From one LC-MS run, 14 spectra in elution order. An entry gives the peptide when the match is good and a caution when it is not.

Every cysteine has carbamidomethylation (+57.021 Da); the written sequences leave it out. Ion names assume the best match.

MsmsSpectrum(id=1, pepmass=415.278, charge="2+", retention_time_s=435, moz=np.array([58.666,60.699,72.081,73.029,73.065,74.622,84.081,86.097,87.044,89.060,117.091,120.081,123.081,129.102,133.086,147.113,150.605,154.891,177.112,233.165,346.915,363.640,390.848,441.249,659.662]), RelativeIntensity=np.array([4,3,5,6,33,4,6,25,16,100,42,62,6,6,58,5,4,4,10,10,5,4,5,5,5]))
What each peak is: -
Proposed sequence: no reliable match

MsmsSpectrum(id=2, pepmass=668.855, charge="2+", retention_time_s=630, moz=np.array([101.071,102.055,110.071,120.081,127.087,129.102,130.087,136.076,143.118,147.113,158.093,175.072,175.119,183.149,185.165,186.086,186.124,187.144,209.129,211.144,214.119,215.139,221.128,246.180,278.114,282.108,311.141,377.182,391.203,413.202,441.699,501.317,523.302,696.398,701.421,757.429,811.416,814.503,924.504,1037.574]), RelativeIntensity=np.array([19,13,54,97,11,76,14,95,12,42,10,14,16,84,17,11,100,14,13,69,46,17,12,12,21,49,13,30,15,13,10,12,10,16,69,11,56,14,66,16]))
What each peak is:
ion	m/z
y1 +K	147.113
y2 +V	246.180
y6	696.398
y7 +D	811.416
y8 +I	924.504
y9 +L	1037.574
b4	413.202
y1-H2O	129.102
y1-NH3	130.087
b3-H2O	282.108
a2	175.072
imm Y	136.076
Proposed sequence: DSPLIDYSSLVK
ID confidence: high, 95%
Modified residues: none; Calculated monoisotopic mass: 1335.6922 Da; Matched intensity: 36%; Cleavages seen: 6 of 11; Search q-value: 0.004

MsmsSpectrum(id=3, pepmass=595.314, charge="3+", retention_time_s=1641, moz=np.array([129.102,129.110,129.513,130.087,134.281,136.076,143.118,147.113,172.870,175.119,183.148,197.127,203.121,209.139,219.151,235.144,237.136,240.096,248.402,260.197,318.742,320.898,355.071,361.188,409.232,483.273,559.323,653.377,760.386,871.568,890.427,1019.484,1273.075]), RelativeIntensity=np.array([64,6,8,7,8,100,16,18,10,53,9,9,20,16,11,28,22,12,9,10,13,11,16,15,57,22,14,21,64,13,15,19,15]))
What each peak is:
ion	m/z
y1 +R	175.119
y3 +PH	409.232
y6 +GFF	760.386
b2 +HV	237.136
b4 +FV	483.273
b6 +IG	653.377
a2	209.139
Proposed sequence: HVFVIGLEEGFFPHR
ID confidence: high, 90%
Modified residues: none; Calculated monoisotopic mass: 1782.9206 Da; Matched intensity: 35%; Cleavages seen: 6 of 14; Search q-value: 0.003

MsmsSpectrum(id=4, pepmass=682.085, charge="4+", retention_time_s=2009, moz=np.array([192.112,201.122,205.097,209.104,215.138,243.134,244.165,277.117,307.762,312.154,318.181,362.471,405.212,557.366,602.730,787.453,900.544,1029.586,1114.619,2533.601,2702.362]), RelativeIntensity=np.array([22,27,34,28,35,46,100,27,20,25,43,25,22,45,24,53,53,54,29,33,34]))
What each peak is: -
Proposed sequence: not identified

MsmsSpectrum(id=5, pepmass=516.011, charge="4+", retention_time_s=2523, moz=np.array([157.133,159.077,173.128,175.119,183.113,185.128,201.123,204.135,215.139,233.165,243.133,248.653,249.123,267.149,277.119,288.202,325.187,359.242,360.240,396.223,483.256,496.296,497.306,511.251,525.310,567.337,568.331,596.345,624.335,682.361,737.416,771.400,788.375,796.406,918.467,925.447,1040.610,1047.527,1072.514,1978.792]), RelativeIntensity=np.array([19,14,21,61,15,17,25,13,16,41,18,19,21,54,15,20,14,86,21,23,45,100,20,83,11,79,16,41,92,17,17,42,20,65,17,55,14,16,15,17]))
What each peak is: -
Proposed sequence: no confident match

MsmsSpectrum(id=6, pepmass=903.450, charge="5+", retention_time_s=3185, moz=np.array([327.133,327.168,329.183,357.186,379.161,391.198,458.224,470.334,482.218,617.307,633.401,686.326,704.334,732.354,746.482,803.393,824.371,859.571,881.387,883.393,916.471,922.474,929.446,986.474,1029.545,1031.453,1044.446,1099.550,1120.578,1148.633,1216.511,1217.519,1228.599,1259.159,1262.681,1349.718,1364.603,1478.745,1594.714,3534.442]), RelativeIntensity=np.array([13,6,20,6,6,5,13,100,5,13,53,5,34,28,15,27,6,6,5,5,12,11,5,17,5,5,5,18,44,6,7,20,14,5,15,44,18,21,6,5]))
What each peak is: -
Proposed sequence: no confident match

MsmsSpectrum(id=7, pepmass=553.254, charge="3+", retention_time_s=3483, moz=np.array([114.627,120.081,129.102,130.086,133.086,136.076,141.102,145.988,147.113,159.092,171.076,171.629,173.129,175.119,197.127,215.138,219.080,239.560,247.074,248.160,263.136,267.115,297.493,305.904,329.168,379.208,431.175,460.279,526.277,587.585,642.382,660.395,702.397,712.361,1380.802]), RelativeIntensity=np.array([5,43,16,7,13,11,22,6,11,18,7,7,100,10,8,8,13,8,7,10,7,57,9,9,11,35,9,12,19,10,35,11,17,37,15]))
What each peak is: -
Proposed sequence: no peptide assigned

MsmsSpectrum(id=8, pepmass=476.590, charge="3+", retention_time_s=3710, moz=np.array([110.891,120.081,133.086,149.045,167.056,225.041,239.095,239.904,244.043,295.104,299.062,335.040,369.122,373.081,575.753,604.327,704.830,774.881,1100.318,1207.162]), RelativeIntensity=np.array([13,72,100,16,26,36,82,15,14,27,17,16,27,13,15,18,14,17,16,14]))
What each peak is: -
Proposed sequence: IEM[Oxidation]SAKVHARNR
ID confidence: low, 45%
Other candidates: none of these - low, 55%

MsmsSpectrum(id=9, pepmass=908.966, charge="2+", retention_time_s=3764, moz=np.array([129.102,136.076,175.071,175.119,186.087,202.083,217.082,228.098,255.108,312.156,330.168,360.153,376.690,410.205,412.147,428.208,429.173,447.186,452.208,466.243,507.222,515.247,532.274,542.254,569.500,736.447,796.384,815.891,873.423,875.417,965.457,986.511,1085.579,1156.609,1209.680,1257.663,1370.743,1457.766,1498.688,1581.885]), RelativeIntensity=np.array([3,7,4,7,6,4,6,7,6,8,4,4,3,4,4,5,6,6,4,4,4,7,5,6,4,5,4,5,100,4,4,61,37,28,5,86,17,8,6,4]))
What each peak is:
ion	m/z
y1 +R	175.119
y4 +GYA	466.243
y7 +PYF	873.423
y8 +L	986.511
y9 +V	1085.579
y10 +A	1156.609
y11 +T	1257.663
y12 +I	1370.743
y13 +S	1457.766
b2 +SS	175.071
b4 +AN	360.153
b5 +S	447.186
b3-H2O	228.098
b5-H2O	429.173
b6-H2O	542.254
int(AN)	186.087
int(NS)	202.083
imm Y	136.076
Proposed sequence: SSANSITAVLPYFGYAR
ID confidence: very high, 99%
Modified residues: none; Calculated monoisotopic mass: 1815.9155 Da; Matched intensity: 79%; Cleavages seen: 10 of 16; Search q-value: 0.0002

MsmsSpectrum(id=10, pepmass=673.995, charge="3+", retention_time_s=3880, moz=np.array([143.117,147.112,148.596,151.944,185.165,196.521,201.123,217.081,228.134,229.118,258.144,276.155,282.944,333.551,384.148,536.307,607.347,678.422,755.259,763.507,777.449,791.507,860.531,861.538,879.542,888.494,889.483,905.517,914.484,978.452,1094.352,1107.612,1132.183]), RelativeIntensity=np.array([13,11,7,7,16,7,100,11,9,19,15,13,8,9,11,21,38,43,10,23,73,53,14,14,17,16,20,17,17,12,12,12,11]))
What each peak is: -
Proposed sequence: unknown

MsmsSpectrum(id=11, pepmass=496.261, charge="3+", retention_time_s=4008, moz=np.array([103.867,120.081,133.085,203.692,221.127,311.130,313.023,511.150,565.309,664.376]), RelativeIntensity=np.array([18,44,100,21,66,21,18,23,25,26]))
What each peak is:
ion	m/z
y4	565.309
y5 +V	664.376
a2	221.127
imm F	120.081
Proposed sequence: TFGFLQEVNYLR
ID confidence: low, 60%
Other candidates: none of these - low, 40%

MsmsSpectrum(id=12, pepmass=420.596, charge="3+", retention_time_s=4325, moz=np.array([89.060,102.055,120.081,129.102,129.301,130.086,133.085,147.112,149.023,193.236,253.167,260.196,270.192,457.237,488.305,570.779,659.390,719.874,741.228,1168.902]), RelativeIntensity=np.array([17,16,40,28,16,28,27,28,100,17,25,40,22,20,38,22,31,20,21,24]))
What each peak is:
ion	m/z
y1 +K	147.112
y2 +L	260.196
y4 +LD	488.305
b2 +LR	270.192
b5 +LFE	659.390
y1-H2O	129.102
y1-NH3	130.086
b2-NH3	253.167
imm E	102.055
imm F	120.081
Proposed sequence: LRLFEILDLK
ID confidence: very high, 98%
Modified residues: none; Calculated monoisotopic mass: 1258.7649 Da; Matched intensity: 51%; Cleavages seen: 5 of 9; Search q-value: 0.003

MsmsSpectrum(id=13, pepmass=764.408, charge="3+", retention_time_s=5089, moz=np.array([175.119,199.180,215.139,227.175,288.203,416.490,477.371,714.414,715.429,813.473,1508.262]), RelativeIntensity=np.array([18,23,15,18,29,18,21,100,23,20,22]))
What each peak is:
ion	m/z
y1 +R	175.119
y2 +L	288.203
b13 2+	714.414
Proposed sequence: VRHAVVNDLPLGRNADEM[Oxidation]LR
ID confidence: low, 55%
Other candidates: none of these - low, 45%

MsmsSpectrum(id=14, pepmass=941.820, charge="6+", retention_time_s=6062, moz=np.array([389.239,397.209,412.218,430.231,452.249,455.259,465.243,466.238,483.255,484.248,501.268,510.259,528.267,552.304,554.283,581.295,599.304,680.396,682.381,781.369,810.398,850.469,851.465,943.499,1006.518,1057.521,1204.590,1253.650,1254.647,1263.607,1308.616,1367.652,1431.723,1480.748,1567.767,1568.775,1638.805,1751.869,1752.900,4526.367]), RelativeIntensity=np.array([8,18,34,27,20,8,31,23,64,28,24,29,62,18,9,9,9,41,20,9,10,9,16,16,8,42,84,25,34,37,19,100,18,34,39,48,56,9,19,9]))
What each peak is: -
Proposed sequence: no reliable match

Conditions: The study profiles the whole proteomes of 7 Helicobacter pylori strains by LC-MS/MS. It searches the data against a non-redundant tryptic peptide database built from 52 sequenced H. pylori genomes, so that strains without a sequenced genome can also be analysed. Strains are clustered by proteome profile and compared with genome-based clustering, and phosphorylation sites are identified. Bacterial cell lysates digested with trypsin, with phosphopeptide analysis; LC-MS/MS on Q Exactive and TripleTOF 5600 instruments. Proteolysis: trypsin.